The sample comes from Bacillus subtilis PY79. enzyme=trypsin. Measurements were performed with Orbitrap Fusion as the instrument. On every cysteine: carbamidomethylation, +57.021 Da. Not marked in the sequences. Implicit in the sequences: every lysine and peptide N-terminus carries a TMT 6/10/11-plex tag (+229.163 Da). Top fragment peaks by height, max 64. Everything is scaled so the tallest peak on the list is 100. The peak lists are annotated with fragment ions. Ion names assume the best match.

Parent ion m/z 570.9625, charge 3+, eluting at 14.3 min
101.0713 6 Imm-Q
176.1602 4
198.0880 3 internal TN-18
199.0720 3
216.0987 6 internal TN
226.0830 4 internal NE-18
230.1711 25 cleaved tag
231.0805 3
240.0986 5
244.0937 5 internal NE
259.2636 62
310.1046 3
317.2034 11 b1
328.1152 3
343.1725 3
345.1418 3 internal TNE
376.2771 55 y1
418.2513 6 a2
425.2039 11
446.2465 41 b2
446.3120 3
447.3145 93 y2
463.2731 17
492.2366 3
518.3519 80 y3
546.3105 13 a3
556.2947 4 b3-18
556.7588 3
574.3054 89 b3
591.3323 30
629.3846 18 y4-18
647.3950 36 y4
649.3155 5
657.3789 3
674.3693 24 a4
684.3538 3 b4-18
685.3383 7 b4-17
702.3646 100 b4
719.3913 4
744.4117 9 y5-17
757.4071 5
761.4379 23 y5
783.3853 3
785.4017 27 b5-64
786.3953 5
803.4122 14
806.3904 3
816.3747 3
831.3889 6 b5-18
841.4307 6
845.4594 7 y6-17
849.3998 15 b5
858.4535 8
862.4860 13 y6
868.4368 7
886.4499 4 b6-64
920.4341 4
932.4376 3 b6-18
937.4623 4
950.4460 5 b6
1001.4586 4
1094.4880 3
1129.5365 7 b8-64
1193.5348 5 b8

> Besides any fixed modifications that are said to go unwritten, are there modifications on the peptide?
Yes. What should be reported: oxidation on M5.

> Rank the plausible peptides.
{"SEQQM(ox)TNEAAK": 0.99}

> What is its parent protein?
Coproheme decarboxylase (chdC, P39645), residues 2 to 12.

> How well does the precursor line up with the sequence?
The mass error is -0.2 ppm, as the calculated m/z is 570.9626.

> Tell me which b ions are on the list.
b1, b2, b3, b4, b5, b6 and b8.

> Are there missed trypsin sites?
No.